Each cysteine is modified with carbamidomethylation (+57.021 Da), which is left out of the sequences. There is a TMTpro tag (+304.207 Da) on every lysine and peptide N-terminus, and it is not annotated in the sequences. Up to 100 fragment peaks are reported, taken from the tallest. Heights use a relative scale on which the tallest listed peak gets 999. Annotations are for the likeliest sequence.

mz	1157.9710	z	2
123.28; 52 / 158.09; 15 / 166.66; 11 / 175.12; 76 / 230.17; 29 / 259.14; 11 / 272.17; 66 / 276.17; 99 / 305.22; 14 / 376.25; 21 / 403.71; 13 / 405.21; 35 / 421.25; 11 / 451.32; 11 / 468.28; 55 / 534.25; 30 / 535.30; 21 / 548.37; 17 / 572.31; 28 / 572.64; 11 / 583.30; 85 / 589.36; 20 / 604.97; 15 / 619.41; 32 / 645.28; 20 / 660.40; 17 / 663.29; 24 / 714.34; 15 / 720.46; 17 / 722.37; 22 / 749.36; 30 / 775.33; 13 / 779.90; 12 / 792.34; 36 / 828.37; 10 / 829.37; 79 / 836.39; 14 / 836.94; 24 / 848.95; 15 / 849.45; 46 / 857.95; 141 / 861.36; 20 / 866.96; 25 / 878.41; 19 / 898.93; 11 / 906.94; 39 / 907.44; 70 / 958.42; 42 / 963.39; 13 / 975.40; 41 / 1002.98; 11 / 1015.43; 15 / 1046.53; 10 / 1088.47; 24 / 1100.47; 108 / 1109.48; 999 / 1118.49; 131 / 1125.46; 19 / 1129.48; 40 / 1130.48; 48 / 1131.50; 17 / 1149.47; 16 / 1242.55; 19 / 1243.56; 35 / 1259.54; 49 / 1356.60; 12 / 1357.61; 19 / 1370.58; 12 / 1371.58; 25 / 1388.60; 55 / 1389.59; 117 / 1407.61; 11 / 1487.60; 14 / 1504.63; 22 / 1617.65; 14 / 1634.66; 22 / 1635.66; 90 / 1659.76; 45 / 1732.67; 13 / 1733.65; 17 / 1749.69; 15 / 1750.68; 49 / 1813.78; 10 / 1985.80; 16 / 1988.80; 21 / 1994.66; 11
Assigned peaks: y2 at 276.17; b2 at 583.30; b4 at 829.37; y1 at 175.12; b1 at 468.28; y12-H3PO4 at 1388.60; y11-H3PO4 at 1259.54; b7 isotope at 1130.48; b5 at 958.42; y8-H3PO4 at 975.40; b7 at 1129.48; y6 at 792.34; y3 at 405.21; y4 at 534.25; y9-H3PO4 at 1088.47; y5 at 663.29; y5-H2O at 645.28; y7-H3PO4 at 861.36; b8 at 1242.55; b9 isotope at 1357.61; y1-NH3 at 158.09; b3 at 714.34; y15-H3PO4 at 1749.69; b6 at 1015.43; cleaved tag at 305.22; b9 at 1356.60; y2-NH3 at 259.14
ID: YDMDEGNINS(ph)EEEETR
Confidence: secure
Could also be: none found
Chemical formula: C84[13C]7H141N22[15N]2O42PS | Calculated mass: 2313.9269 Da | Precursor mass error: +0.2 ppm | Matched intensity: 27% | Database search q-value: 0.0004 | Protein: Radial spoke head 1 homolog (RSPH1, Q8WYR4) | Position in protein: 288-303 | Protein's organism: Homo sapiens | Stretches of unproven order: none

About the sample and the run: Biological source: Homo sapiens. The protein sample was treated with trypsin for digestion. MS/MS on Orbitrap Ascend, fragmentation by HCD.